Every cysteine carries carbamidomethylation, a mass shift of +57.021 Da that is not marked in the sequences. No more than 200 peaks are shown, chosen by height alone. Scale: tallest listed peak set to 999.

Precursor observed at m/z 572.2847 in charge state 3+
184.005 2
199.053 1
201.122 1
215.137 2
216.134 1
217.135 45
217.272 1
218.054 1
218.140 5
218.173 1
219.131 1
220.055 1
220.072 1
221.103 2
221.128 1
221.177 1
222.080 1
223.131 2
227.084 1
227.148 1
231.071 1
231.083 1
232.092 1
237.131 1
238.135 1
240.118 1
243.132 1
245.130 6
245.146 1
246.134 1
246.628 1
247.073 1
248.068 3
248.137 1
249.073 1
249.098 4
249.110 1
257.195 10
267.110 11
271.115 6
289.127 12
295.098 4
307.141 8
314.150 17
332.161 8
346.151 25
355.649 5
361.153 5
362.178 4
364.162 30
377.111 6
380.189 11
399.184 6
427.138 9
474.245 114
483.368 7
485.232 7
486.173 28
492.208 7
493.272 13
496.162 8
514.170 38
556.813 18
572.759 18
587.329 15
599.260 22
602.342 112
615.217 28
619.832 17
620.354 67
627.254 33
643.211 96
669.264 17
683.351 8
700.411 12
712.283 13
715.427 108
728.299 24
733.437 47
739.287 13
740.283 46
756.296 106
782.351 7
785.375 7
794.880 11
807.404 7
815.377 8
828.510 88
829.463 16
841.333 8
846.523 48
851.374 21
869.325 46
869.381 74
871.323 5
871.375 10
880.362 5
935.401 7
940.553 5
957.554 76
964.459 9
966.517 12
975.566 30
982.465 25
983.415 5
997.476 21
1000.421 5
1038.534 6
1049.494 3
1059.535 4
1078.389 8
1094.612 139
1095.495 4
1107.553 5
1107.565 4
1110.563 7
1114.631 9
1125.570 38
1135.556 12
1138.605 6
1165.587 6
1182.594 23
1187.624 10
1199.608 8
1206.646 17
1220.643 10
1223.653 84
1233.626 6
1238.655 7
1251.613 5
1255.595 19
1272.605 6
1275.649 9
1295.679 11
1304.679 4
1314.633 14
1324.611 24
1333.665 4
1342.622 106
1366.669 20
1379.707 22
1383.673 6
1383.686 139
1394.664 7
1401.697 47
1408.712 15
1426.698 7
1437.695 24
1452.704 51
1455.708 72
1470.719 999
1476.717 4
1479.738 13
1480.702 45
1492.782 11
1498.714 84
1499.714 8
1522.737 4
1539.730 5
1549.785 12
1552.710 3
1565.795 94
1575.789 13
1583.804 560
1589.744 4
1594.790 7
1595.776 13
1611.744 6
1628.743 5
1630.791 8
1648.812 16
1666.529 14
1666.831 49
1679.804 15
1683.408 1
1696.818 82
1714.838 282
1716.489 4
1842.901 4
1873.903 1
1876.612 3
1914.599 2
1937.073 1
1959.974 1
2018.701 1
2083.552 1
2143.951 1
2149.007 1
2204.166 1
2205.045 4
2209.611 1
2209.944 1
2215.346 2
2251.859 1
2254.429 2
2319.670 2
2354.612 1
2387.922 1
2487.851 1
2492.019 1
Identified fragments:
307.141: y2 +CK
364.162: y3 +G
620.354: y5 +KK
733.437: y6 +L
846.523: y7 +L
975.566: y8 +E
556.813: y9^2 +H
1223.653: y10 +E(-18.01)
1383.686: y11 +C
1470.719: y12 +S
1583.804: y13 +L
245.130: b2 +ML
332.161: b3 +S
740.283: b6 +CE(-18.01)H
869.325: b7 +E
1095.495: b9 +LL
1408.712: b12 +KKG
346.151: y3-H2O
474.245: y4-H2O
957.554: y8-H2O
1094.612: y9-H2O
1366.669: y11-NH3
1452.704: y12-H2O
1565.795: y13-H2O
314.150: b3-H2O
1333.665: b11-H2O
217.135: a2
841.333: a7
1714.838: prec
201.122: internal LS
215.137: internal EL-CO
221.103: internal E(-18.01)H-CO
243.132: internal EL
248.068: internal SC
249.098: internal E(-18.01)H
257.195: internal KK
267.110: internal HE
361.153: internal LSC
380.189: internal HEL
483.368: internal LLKK
493.272: internal HELL
496.162: internal SCE(-18.01)H
218.140: a2 isotope
246.134: b2 isotope
249.073: internal SC isotope
Assignment: MLSCE(-18.01)HELLKKGCK
Estimated confidence: tentative
Could also be: MLS(-18.01)CEHELLKKGCK, doubtful
The fragments leave the site open.
Organism: Mus musculus

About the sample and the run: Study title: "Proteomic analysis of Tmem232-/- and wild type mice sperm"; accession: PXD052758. Taxonomy: Mus musculus. Enzyme: trypsin. Acquisition was done on timsTOF Pro. The software merged each recognised isotope cluster into one peak at charge 1.